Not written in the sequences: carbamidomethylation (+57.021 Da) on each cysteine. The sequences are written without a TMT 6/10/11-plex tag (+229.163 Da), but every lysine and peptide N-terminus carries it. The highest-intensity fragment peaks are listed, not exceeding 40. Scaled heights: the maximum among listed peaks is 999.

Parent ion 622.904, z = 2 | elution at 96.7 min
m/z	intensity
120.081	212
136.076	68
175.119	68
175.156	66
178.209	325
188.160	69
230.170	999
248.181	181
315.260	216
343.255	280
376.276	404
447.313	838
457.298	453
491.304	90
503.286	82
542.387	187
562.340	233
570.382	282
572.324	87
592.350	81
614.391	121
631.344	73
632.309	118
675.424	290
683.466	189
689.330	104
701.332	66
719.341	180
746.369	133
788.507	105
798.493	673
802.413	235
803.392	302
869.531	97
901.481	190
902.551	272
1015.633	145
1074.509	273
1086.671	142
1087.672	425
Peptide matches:
  LNILN(+0.98)AK [confident, 99%]
Modifications: deamidation on N5
Monoisotopic mass: 1243.7906 Da
Bonds covered: 6 of 6
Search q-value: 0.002
Protein match: Serpin domain-containing protein (SERPIND1, A0ABI8AET7)
Residues: 123-129
Protein's organism: Felis catus
Precursor neutral mass: 1243.793 Da
Order not shown by the fragments: none
Matched peaks:
120.081	212	none
136.076	68	none
175.119	68	none
175.156	66	none
178.209	325	none
188.160	69	none
230.170	999	tag ion
248.181	181	none
315.260	216	a1
343.255	280	b1
376.276	404	y1
447.313	838	y2
457.298	453	b2
491.304	90	none
503.286	82	none
542.387	187	a3
562.340	233	y3
570.382	282	b3
572.324	87	none
592.350	81	none
614.391	121	p-NH3++
631.344	73	none
632.309	118	none
675.424	290	y4
683.466	189	b4
689.330	104	none
701.332	66	none
719.341	180	none
746.369	133	none
788.507	105	y5
798.493	673	b5
802.413	235	none
803.392	302	none
869.531	97	b6
901.481	190	none
902.551	272	y6
1015.633	145	none
1074.509	273	none
1086.671	142	none
1087.672	425	none

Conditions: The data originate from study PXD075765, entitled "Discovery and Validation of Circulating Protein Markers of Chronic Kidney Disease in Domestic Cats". The sample was obtained from Felis catus. Digestion: trypsin. Acquisition instrument: Orbitrap Fusion Lumos.